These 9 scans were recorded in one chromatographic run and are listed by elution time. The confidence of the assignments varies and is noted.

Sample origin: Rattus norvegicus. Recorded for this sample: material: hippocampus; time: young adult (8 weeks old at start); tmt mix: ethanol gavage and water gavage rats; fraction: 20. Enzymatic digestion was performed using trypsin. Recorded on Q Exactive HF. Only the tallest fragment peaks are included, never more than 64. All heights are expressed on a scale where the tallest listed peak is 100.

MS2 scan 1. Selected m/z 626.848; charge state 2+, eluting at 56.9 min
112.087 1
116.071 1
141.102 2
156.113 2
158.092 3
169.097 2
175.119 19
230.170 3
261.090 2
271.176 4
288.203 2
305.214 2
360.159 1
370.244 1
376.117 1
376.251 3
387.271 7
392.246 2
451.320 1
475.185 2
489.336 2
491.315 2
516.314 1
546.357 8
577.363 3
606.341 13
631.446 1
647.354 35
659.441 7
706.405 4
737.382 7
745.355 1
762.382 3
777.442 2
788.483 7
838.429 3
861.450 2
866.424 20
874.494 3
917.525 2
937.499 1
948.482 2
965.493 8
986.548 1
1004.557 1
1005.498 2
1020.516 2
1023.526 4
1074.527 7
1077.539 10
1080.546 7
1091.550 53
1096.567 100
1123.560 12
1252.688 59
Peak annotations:
175.119 → y1 +R
288.203 → y2 +L
387.271 → y3 +V
516.314 → y4 +E
647.354 → y5 +M
762.382 → y6 +D
861.450 → y7 +V
392.246 → b1 +[TMTpro]-S
491.315 → b2 +V
606.341 → b3 +D
737.382 → b4 +M
866.424 → b5 +E
965.493 → b6 +V
158.092 → y1-17
271.176 → y2-17
370.244 → y3-17
745.355 → y6-17
838.429 → a5
937.499 → a6
1252.688 → p
360.159 → int. MEV
376.117 → int. DME
475.185 → int. VDME
112.087 → immonium R-17
305.214 → intact tag
Best hit: [TMTpro]-SVDMEVLR, 99%
Modifications: a TMTpro tag on the N-terminus; Theoretical neutral mass: 1251.6818 Da; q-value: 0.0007; Protein: Synapsin-1 (Syn1, P09951); Position in protein: 162-169

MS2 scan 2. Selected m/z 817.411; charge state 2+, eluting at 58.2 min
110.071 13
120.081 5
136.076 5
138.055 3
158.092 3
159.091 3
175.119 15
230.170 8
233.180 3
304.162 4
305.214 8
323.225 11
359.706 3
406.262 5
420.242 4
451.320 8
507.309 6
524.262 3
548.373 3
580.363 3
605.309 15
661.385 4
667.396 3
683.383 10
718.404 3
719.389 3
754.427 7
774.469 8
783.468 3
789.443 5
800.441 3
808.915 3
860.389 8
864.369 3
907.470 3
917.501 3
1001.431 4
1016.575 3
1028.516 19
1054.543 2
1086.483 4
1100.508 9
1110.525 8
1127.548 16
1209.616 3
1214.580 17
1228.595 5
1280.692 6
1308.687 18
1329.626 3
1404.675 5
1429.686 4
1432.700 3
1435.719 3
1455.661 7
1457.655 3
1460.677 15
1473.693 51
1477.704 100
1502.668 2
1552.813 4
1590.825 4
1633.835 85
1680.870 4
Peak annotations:
175.119 → y1 +R
1028.516 → y8
1214.580 → y10 +AD
420.242 → b1 +[TMTpro]-N[Deamidated]
719.389 → b4 +ADL
907.470 → b6 +ST
1054.543 → b7 +F
158.092 → y1-17
120.081 → immonium F
136.076 → immonium Y
305.214 → intact tag
Best hit: [TMTpro]-N[Deamidated]ADLSTFYQNR, 70%

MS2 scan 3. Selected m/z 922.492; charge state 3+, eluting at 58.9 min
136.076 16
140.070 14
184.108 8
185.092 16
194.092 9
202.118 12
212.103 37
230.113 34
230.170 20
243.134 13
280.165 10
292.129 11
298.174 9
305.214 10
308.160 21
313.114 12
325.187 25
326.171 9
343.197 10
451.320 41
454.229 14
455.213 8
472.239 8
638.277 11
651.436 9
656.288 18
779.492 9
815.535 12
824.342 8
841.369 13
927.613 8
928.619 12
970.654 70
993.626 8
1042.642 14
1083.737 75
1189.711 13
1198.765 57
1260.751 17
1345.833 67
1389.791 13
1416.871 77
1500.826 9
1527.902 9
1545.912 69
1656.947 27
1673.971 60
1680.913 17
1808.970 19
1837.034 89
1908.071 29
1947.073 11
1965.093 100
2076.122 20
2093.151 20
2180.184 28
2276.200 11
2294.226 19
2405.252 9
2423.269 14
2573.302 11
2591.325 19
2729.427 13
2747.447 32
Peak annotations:
451.320 → y1 +K[TMTpro]
970.654 → y3 +SK[TMTpro]
1083.737 → y4 +I
1198.765 → y5 +D
1345.833 → y6 +F
1416.871 → y7 +A
1545.912 → y8 +E
1673.971 → y9 +Q
1837.034 → y10 +Y
1908.071 → y11 +A
1965.093 → y12 +G
2093.151 → y13 +Q
2180.184 → y14 +S
2294.226 → y15 +N
2423.269 → y16 +E
230.113 → b2 +QT
343.197 → b3 +I
472.239 → b4 +E
1527.902 → y8-18
1656.947 → y9-17
1947.073 → y12-18
2076.122 → y13-17
2276.200 → y15-18
2405.252 → y16-18
212.103 → b2-18
325.187 → b3-18
326.171 → b3-17
454.229 → b4-18
455.213 → b4-17
656.288 → b6-17
841.369 → b8-17
202.118 → a2
243.134 → int. IE
292.129 → int. YQ
136.076 → immonium Y
305.214 → intact tag
Best hit: QTIENSQGAYQEAFDISK[TMTpro]K[TMTpro], 99%
Modifications: a TMTpro tag on K18 and a TMTpro tag on K19; Theoretical neutral mass: 2764.4529 Da; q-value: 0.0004; Protein: 14-3-3 protein theta (Ywhaq, P68255); Position in protein: 140-158

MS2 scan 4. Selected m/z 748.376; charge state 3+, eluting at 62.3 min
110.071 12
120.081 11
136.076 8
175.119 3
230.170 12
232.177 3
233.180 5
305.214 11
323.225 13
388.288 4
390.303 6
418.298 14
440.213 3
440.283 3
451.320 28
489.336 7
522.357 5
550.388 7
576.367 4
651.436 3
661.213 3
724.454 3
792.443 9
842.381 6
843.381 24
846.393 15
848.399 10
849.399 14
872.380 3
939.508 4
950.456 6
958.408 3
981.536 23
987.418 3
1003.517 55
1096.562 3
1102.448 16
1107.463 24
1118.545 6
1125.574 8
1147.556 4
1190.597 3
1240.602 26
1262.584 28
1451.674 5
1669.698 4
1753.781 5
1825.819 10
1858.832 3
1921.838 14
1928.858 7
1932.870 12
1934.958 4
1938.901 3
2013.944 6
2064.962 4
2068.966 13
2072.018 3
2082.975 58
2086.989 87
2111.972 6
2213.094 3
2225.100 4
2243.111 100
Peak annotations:
451.320 → y1 +K[TMTpro]
550.388 → y2 +V
724.454 → y4 +SS
981.536 → y6 +PC[Carbamidomethyl]
1118.545 → y7 +D[Cation:Na]
1451.674 → y10 +FAD
1825.819 → y14
418.298 → b1 +[TMTpro]-I
489.336 → b2 +A
576.367 → b3 +S
792.443 → b5 +SE
939.508 → b6 +F
1125.574 → b8 +AD
1262.584 → b9 +D[Cation:Na]
390.303 → a1
2243.111 → p
120.081 → immonium F
305.214 → intact tag
Best hit: [TMTpro]-IASSEFADDPC[Carbamidomethyl]SSVK[TMTpro] + a sodium ion in place of a proton (+21.982 Da) (site open), 90%

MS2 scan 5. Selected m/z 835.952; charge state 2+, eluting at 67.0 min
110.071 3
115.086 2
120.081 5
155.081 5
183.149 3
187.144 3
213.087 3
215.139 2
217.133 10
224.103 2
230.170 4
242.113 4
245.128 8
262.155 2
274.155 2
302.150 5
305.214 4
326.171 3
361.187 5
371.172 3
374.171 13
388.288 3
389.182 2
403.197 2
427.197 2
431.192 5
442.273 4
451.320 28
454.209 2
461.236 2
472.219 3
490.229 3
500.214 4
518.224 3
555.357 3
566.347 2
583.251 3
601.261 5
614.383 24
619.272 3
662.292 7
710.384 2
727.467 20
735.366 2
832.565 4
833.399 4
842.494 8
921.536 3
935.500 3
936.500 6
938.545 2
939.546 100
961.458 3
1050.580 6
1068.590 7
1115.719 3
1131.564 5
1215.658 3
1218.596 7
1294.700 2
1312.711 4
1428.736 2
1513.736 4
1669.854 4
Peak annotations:
451.320 → y1 +K[TMTpro]
614.383 → y2 +Y
727.467 → y3 +L
842.494 → y4 +D
939.546 → y5 +P
1068.590 → y6 +E
1215.658 → y7 +F
1312.711 → y8 +P
215.139 → b2 +IT
921.536 → y5-18
1050.580 → y6-18
1294.700 → y8-18
187.144 → a2
155.081 → int. GP
213.087 → int. PD
217.133 → int. PF-28
224.103 → int. SGP-18
242.113 → int. SGP
245.128 → int. PF
302.150 → int. GPF
326.171 → int. PDL
374.171 → int. PFE
389.182 → int. SGPF
431.192 → int. GPFE
120.081 → immonium F
305.214 → intact tag
Best hit: ITSGPFEPDLYK[TMTpro], 99%
Modifications: a TMTpro tag on K12; Theoretical neutral mass: 1669.8888 Da; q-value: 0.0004; Protein: Proliferation-associated protein 2G4 (Pa2g4, Q6AYD3); Position in protein: 333-344

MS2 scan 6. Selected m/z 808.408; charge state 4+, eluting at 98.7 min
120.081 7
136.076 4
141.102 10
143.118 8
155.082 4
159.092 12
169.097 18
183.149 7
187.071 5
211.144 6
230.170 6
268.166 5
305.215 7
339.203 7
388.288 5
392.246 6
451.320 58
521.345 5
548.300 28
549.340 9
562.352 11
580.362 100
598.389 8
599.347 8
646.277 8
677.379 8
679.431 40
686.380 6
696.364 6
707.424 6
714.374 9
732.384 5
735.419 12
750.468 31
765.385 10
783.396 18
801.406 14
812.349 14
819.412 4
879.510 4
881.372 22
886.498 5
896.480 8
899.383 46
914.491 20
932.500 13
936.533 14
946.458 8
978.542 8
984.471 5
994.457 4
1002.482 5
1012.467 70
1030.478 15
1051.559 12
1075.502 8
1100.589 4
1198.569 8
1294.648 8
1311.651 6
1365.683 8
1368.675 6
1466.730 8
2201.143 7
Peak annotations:
451.320 → y1 +K[TMTpro]
580.362 → y2 +E
679.431 → y3 +V
750.468 → y4 +A
879.510 → y5 +E
936.533 → y6 +G
1051.559 → y7 +D
1294.648 → y9 +NE
1365.683 → y10 +A
1466.730 → y11 +T
2201.143 → y18
392.246 → b1 +[TMTpro]-S
646.277 → b3 +SS[Phospho]
1030.478 → b7
1198.569 → b9 +PA
1311.651 → b10 +L
1368.675 → b11 +G
562.352 → y2-18
548.300 → b3-98
732.384 → b5-98
812.349 → b5-18
819.412 → b6-98
899.383 → b6-18
932.500 → b7-98
1012.467 → b7-18
1100.589 → b9-98
1002.482 → a7
141.102 → int. PA-28
155.082 → int. GP
169.097 → int. PA
183.149 → int. LP-28
187.071 → int. GE
211.144 → int. LP
268.166 → int. LGP
339.203 → int. PALG
549.340 → int. PALGPL
159.092 → immonium W
305.215 → intact tag
Best hit: [TMTpro]-SSS[Phospho]PSSLPALGPLWTANEDGEAVEK[TMTpro], 70% / [TMTpro]-SS[Phospho]SPSSLPALGPLWTANEDGEAVEK[TMTpro], 30%
The site of the modification is ambiguous.
Protein: GRB10 interacting GYF protein 1 (Gigyf1, A0ABK0LD97); Position in protein: 410-434

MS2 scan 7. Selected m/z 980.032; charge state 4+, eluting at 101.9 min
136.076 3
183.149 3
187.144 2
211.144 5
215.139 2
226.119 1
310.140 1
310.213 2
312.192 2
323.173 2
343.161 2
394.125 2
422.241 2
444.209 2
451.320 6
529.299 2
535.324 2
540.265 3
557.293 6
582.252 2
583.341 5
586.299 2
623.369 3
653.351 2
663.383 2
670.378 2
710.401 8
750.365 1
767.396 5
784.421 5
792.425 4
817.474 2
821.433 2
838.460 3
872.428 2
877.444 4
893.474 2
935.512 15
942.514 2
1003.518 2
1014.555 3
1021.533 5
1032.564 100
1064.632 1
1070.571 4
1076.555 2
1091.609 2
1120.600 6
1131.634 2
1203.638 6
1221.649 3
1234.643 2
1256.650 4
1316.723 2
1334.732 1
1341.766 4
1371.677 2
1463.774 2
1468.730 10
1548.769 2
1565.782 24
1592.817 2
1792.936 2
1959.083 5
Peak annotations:
451.320 → y1 +K[TMTpro]
623.369 → y3 +GD
710.401 → y4 +S
838.460 → y5 +Q
935.512 → y6 +P
1032.564 → y7 +P
1131.634 → y8 +V
1341.766 → y10 +PL
215.139 → b2 +TL
444.209 → b4 +DN
557.293 → b5 +L
670.378 → b6 +I
784.421 → b7 +N
1091.609 → b10 +PPL
821.433 → y5-17
1014.555 → y7-18
540.265 → b5-17
653.351 → b6-17
767.396 → b7-17
187.144 → a2
529.299 → a5
183.149 → int. PL-28
211.144 → int. PL
226.119 → int. PQ
310.213 → int. PLV
312.192 → int. TPL
323.173 → int. PPQ
343.161 → int. LDN
422.241 → int. INPP
535.324 → int. PPLNL
582.252 → int. PPQSGD
663.383 → int. PPLNLQ
Best hit: TLDNLINPPLNLQETQVTIEEVTPLVPPQSGDK[TMTpro], 90%
Modifications: a TMTpro tag on K33; Theoretical neutral mass: 3916.1006 Da; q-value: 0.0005

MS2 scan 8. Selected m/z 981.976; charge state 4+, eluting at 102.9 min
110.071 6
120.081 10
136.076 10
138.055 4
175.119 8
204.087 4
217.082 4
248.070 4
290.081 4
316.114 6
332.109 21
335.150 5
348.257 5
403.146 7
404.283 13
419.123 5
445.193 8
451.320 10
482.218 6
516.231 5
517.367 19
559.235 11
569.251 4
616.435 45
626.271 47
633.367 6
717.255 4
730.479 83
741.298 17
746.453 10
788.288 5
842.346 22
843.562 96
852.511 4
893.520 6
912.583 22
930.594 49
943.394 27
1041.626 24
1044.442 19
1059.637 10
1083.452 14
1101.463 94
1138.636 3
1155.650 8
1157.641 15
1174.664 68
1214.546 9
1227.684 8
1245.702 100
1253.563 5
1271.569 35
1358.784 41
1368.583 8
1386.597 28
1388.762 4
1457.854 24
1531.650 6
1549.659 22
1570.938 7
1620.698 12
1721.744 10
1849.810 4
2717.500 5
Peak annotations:
175.119 → y1 +R
335.150 → y2 +C[Carbamidomethyl]
482.218 → y3 +F
569.251 → y4 +S
626.271 → y5 +G
741.298 → y6 +N[Deamidated]
842.346 → y7 +T
943.394 → y8 +T
1044.442 → y9 +T
1101.463 → y10 +G
1214.546 → y11 +I
1271.569 → y12 +G
404.283 → b1 +[TMTpro]-V
517.367 → b2 +L
616.435 → b3 +V
730.479 → b4 +N
843.562 → b5 +L
930.594 → b6 +S
1059.637 → b7 +E
1174.664 → b8 +D
1245.702 → b9 +A
1358.784 → b10 +L
1457.854 → b11 +V
1570.938 → b12 +L
1083.452 → y10-18
1253.563 → y12-18
1368.583 → y13-17
1531.650 → y14-17
912.583 → b6-18
1041.626 → b7-18
1157.641 → b8-17
1227.684 → b9-18
217.082 → int. SE
248.070 → int. SC[Carbamidomethyl]
290.081 → int. C[Carbamidomethyl]E
316.114 → int. EDA
332.109 → int. SED
403.146 → int. SEDA
419.123 → int. C[Carbamidomethyl]EE
445.193 → int. LSED
120.081 → immonium F
136.076 → immonium Y
Best hit: [TMTpro]-VLVNLSEDALVLSC[Carbamidomethyl]EEGATAYNGIGTTTN[Deamidated]GSFC[Carbamidomethyl]R with an M+1 precursor, 90%
Modifications: a TMTpro tag on the N-terminus, carbamidomethylation on C14, deamidation on N29 and carbamidomethylation on C33; Theoretical neutral mass: 3922.8889 Da; Protein: Beta-1-syntrophin (Sntb1, A6HRH8); Position in protein: 38-71

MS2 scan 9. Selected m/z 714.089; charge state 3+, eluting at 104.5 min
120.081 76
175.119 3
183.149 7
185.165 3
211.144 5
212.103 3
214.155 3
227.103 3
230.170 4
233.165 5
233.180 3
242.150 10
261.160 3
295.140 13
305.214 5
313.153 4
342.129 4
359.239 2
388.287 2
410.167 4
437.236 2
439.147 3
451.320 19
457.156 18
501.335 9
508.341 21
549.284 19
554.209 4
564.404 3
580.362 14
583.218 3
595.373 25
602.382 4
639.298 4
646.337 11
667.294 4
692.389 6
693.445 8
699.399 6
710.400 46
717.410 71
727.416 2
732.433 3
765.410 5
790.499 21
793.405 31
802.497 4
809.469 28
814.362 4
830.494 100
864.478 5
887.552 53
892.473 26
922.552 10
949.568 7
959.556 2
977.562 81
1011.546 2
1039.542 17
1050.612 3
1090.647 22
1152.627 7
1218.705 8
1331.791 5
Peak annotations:
451.320 → y1 +K[TMTpro]
508.341 → y2 +G
595.373 → y3 +S
710.400 → y4 +D
809.469 → y5 +V
922.552 → y6 +L
1050.612 → y7 +Q
501.335 → b2 +[TMTpro]-PV
602.382 → b3 +T
717.410 → b4 +D
830.494 → b5 +L
977.562 → b6 +F
1090.647 → b7 +L
1218.705 → b8 +Q
1331.791 → b9 +L
692.389 → y4-18
699.399 → b4-18
959.556 → b6-18
802.497 → a5
949.568 → a6
214.155 → int. LQ-28
233.165 → int. LF-28
242.150 → int. LQ
261.160 → int. LF
120.081 → immonium F
305.214 → intact tag
Best hit: [TMTpro]-PVTDLFLQLVDSGK[TMTpro], 99%
Modifications: a TMTpro tag on the N-terminus and a TMTpro tag on K14; Theoretical neutral mass: 2139.2437 Da; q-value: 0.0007; Protein: Leucine-rich PPR motif-containing protein, mitochondrial (Lrpprc, Q5SGE0); Position in protein: 1251-1264